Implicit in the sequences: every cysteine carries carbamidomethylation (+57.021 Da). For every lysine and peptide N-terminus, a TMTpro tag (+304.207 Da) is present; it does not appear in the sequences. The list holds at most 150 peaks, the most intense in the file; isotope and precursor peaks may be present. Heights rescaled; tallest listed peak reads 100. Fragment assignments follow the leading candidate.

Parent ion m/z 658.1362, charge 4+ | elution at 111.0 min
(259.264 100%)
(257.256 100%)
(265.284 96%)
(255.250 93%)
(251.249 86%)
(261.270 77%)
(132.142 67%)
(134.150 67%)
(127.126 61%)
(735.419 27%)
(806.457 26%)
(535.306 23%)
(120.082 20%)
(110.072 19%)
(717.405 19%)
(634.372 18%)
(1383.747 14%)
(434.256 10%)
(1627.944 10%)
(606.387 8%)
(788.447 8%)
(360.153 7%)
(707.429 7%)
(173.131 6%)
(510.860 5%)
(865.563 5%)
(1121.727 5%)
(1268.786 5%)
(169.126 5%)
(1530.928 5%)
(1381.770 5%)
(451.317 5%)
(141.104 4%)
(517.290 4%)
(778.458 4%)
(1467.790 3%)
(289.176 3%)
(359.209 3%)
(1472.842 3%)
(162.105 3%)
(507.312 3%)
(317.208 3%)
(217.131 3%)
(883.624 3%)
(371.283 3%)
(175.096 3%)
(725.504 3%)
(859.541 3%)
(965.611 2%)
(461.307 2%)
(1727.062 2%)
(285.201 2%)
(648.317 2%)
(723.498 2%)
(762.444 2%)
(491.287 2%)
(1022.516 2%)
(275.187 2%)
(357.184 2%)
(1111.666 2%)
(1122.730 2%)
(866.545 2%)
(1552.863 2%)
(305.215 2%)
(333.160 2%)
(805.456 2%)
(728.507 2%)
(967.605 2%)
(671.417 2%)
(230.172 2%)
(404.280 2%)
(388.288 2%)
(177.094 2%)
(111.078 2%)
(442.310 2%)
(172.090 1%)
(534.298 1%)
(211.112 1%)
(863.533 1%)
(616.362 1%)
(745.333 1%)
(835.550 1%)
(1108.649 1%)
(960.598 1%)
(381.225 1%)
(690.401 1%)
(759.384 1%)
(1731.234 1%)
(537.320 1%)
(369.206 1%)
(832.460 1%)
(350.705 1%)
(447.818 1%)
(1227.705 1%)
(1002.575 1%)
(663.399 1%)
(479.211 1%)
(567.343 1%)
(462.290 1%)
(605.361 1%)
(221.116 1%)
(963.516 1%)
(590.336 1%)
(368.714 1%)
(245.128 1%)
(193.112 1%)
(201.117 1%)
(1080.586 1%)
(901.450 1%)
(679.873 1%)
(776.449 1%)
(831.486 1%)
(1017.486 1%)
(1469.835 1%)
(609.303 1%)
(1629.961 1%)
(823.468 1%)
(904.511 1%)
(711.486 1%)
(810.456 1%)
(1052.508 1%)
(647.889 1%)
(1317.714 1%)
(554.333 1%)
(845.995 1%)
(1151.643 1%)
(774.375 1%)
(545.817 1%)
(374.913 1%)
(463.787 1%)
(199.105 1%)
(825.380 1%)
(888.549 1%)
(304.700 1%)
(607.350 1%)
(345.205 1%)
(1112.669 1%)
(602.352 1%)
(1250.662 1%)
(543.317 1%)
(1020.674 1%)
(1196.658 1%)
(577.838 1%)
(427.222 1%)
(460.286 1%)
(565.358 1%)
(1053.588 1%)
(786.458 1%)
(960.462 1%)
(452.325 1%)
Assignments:
- 451.317: y1
- 883.624: y2
- 442.310: y2++
- 1020.674: y3
- 1121.727: y4
- 1268.786: y5
- 1627.944: y8
- 543.317: y8+++
- 434.256: b1
- 535.306: b2
- 634.372: b3
- 735.419: b4
- 806.457: b5
- 1002.575: b7
- 517.290: b2-H2O
- 616.362: b3-H2O
- 717.405: b4-H2O
- 788.447: b5-H2O
- 507.312: a2
- 707.429: a4
- 778.458: a5
- 360.153: internal PFD
- 671.417: internal THK
- 745.333: internal PFDFTH
- 110.072: imm(H)
- 120.082: imm(F)
- 305.215: tag ion
- 127.126: reporter ion
- 132.142: reporter ion
- 134.150: reporter ion
- 1122.730: y4 iso1
Best match: ETVTAPVPFDFTHKK
Estimated probability: 0.99
Formula: C104[13C]21H196N22[15N]6O32
Calculated monoisotopic mass: 2628.5097 Da
Bonds covered: 11 of 14
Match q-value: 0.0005
From protein: Elongation factor G, mitochondrial (Gfm1, G3I518)
Position in protein: 527-541
Species: Cricetulus griseus
Order taken from the database: P6-V7, P8-D10

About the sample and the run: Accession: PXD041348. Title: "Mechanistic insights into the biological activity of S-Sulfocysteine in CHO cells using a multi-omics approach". The material is from Cricetulus griseus. Recorded for this sample: run type: fraction series; strain: CHO-K1 GS; material: cells; extract: tryptic peptides, high pH reversed-phase fraction; fraction: fraction 4. The protein sample was treated with trypsin for digestion. Instrument for these spectra: timsTOF Pro.